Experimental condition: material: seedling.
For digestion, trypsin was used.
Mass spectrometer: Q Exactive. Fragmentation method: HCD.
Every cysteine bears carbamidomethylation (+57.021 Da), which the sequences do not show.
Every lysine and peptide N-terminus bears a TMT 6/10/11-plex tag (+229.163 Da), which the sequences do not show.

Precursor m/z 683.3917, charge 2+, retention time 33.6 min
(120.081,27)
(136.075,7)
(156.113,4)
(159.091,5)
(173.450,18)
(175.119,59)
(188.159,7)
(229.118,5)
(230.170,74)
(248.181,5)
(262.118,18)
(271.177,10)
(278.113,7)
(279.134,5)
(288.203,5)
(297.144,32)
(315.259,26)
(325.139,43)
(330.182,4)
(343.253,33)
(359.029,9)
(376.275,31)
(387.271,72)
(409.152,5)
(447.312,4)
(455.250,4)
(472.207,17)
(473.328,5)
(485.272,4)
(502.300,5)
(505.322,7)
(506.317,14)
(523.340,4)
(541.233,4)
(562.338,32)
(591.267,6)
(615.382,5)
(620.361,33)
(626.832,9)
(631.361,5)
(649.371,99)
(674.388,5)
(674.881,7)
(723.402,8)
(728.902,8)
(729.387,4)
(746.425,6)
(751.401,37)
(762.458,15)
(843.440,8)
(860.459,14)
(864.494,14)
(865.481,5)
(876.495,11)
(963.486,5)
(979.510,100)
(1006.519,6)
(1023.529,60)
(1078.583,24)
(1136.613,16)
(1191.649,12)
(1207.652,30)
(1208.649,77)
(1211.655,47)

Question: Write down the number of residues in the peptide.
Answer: The peptide is 9 residues long.

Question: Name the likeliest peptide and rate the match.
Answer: IYNMIDVLR [0.99]

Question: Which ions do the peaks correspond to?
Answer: 175.12: y1+, 288.20: y2+, 387.27: y3+, 502.30: y4+, 615.38: y5+, 746.43: y6+, 860.46: y7+, 1023.53: y8+, 343.25: b1+, 506.32: b2+, 620.36: b3+, 751.40: b4+, 979.51: b6+, 1078.58: b7+, 271.18: y2-NH3+, 485.27: y4-NH3+, 843.44: y7-NH3+, 315.26: a1+, 723.40: a4+, 674.39: parent-H2O++, 674.88: parent-NH3++, 229.12: int. ID, 278.11: int. YN, 409.15: int. YNM, 136.08: imm Y, 230.17: tag ion

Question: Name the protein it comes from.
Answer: 4-hydroxy-tetrahydrodipicolinate reductase 1, chloroplastic (DAPB1, O80574), residues 334 to 342; it is shared, with other genes numbering 4.